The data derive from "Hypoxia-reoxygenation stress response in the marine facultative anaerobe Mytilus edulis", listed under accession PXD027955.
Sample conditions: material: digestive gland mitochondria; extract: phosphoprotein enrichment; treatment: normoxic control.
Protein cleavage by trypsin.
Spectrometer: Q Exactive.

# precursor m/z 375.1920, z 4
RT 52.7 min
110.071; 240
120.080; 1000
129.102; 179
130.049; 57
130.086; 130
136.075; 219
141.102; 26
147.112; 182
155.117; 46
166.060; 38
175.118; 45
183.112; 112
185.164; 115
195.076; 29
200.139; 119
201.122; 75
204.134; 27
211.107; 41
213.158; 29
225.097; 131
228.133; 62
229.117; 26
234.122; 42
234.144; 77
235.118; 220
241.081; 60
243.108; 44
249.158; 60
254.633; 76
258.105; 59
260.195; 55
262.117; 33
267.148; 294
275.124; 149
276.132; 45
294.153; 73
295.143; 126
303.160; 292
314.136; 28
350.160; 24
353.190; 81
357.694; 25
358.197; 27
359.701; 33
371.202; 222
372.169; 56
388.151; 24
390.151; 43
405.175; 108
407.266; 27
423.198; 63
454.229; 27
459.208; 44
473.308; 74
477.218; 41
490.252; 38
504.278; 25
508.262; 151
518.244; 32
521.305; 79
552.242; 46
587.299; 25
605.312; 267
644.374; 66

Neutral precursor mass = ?
That works out to 1496.739 Da: (m/z − 1.00728) × 4.

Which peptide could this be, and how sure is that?
FFQEEVLPHHSK, probability 0.99

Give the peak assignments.
immonium H	110.071
immonium F	120.080
y1-H2O	129.102
y1-NH3	130.086
y1	147.112
internal VL-CO	185.164
internal EV-CO	201.122
internal EV-H2O	211.107
internal VL	213.158
internal HS	225.097
internal EV	229.117
y2	234.144
internal PH	235.118
y4++	254.633
internal QE	258.105
a2	267.148
internal HH	275.124
internal FQ	276.132
y5-H2O++	294.153
b2	295.143
y5++	303.160
y3-H2O	353.190
y6++	359.701
y3	371.202
internal FQE	405.175
b3	423.198
internal PHHS	459.208
y4-H2O	490.252
y4	508.262
b4	552.242
y5-H2O	587.299
y5	605.312